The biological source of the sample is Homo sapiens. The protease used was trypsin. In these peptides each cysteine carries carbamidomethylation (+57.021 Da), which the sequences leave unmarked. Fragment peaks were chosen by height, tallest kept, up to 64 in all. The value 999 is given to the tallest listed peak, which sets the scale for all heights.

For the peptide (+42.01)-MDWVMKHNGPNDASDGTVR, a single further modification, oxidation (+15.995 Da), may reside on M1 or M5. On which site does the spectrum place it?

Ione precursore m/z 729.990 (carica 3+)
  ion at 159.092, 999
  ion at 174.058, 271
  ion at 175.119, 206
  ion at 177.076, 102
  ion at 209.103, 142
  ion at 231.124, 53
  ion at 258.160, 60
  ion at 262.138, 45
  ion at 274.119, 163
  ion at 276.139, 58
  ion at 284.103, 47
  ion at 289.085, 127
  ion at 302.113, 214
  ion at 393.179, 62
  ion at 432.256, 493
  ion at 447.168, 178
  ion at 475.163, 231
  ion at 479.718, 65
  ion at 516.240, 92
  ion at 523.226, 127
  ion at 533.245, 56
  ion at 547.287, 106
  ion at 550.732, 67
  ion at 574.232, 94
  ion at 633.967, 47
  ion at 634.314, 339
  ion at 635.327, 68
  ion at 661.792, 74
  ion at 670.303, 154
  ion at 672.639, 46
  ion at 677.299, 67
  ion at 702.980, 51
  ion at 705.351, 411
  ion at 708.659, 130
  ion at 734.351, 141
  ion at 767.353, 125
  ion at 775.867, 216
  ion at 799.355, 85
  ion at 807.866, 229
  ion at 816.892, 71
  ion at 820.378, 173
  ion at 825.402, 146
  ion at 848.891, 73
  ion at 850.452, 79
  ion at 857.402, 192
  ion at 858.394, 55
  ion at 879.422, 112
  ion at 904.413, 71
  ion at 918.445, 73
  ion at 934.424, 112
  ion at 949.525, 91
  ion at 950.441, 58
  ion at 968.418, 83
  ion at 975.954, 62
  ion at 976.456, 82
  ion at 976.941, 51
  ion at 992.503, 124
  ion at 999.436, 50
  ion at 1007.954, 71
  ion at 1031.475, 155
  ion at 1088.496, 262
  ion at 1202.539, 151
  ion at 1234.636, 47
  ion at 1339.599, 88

Localized to M5: (+42.01)-MDWVM(+15.99)KHNGPNDASDGTVR. Take b1 at 174.058, b3 at 475.163 and y15++ at 807.866: this evidence fits M5 and not M1.

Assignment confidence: 99%
Matched peaks: y1 = 175.119 | y4 = 432.256 | y5 = 547.287 | y6 = 634.314 | y7 = 705.351 | y8 = 820.378 | y9 = 934.424 | y10 = 1031.475 | y10++ = 516.240 | y11 = 1088.496 | y12 = 1202.539 | y13 = 1339.599 | y13++ = 670.303 | y14++ = 734.351 | y15++ = 807.866 | y16++ = 857.402 | y17++ = 950.441 | y17+++ = 633.967 | y18++ = 1007.954 | b1 = 174.058 | b2 = 289.085 | b3 = 475.163 | b4 = 574.232 | b8++ = 550.732 | y13-NH3++ = 661.792 | y15-CH4SO++ = 775.867 | y15-NH3++ = 799.355 | y16-CH4SO++ = 825.402 | y16-NH3++ = 848.891 | y17-CH4SO++ = 918.445 | y18-CH4SO++ = 975.954 | y18-NH3++ = 999.436 | b7-H2O = 968.418 | a3 = 447.168 | prec-CH4SO+++ = 708.659 | internal-DW-CO = 274.119 | internal-M(+15.99)K = 276.139 | internal-DW = 302.113 | imm W = 159.092 | y18-CH4SO++ M+1 = 976.456
Apparently also in the isolation window: HAAENPGKYNILGTNTIMDK (3+, m/z 729.70): b2 = 209.103 | y2 = 262.138 | y3 = 393.179 | b5 = 523.226 | b7 = 677.299 | y8 = 879.422 | y9 = 992.503